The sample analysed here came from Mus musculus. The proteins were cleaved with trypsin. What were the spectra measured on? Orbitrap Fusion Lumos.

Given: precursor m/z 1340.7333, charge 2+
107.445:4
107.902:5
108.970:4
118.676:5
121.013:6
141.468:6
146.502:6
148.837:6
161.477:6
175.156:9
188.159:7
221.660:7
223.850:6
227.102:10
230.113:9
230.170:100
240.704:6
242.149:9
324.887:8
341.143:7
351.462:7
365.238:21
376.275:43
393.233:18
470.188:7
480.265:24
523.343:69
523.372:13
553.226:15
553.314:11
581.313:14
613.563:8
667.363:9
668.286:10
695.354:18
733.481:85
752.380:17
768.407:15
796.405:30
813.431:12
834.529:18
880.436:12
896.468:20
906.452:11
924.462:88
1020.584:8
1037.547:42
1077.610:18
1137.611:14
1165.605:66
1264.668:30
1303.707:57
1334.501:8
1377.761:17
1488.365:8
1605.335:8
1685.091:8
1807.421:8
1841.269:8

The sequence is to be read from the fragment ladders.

Precursor: m/z 1340.7333; charge: 2+; neutral mass: 2679.452 Da.

Reading the y ions from the C-terminus, with water plus a proton (19.018) as the start:
y1 376.275: +357.257 = K(+229.16)
y2 523.343: +147.068 = F
y4 733.481: +210.138 = a gap, perhaps L/I + P
y5 834.529: +101.048 = T
y7 1020.584: +186.055 = a gap, perhaps A + D, or E + G
y8 1077.610: +57.026 = G
y10 1303.707: +226.097 = a gap, perhaps E + P
What remains between the final y ion and the whole peptide (MH+)? 1376.75 = a gap (residues unknown)

b ions read from the N-terminal end; the starting point is a proton (1.007):
b1 393.233: +392.226 = Y with the terminal +229.16
b2 480.265: +87.032 = S
b3 581.313: +101.048 = T
b4 695.354: +114.041 = N
b5 796.405: +101.051 = T
b6 924.462: +128.057 = Q
b7 1037.547: +113.085 = L/I
b8 1165.605: +128.058 = Q
b9 1264.668: +99.063 = V
b10 1377.761: +113.093 = L/I

Result: [+229.1629]-YSTNTQLQVL[gap 226.097]G[gap 186.055]T[gap 210.138]FK[+229.1629], incomplete where a mass is shown. Each L may be isoleucine.

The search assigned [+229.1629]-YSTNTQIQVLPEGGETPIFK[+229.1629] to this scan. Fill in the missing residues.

226.097: PE, 226.095 by calculation
186.055: GE, 186.064 by calculation
210.138: PI, 210.137 by calculation
Whole peptide: calculated 2679.453 Da, measured 2679.452.

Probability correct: 99%
Ion assignments: {"int. PE": 227.102, "int. TQ": 230.113, "whole tag": 230.170, "int. QI": 242.149, "int. PEGG": 341.143, "a1": 365.238, "y1": 376.275, "b1": 393.233, "int. PEGGE": 470.188, "b2": 480.265, "y2": 523.343, "a3": 553.314, "b3": 581.313, "a4": 667.363, "b4": 695.354, "y4": 733.481, "a5": 768.407, "b5": 796.405, "y5": 834.529, "a6": 896.468, "b6-H2O": 906.452, "b6": 924.462, "y7": 1020.584, "b7": 1037.547, "y8": 1077.610, "a8": 1137.611, "b8": 1165.605, "b9": 1264.668, "y10": 1303.707, "b10": 1377.761}